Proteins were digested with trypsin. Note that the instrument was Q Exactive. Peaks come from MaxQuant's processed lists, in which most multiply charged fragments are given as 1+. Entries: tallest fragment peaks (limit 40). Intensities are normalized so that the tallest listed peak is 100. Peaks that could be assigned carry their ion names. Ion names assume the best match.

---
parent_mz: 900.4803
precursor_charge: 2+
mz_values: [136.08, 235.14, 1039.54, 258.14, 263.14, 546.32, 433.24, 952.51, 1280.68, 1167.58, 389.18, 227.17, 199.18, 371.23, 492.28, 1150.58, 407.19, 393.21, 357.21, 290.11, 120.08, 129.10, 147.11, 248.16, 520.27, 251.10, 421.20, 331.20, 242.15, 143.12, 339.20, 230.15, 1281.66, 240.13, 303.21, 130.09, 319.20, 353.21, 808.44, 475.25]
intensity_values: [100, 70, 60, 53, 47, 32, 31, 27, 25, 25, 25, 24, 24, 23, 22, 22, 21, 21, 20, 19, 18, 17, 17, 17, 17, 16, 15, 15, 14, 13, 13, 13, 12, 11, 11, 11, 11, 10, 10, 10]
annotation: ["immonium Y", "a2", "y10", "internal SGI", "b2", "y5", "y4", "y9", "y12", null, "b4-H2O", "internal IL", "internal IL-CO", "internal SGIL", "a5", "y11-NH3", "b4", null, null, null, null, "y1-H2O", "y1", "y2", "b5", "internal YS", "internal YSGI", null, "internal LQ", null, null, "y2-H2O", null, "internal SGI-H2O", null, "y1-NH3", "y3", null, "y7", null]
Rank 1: VYSGILQSGSYVLNATK, 99%
Elemental formula: C81H130N20O26
Error: -0.3 ppm
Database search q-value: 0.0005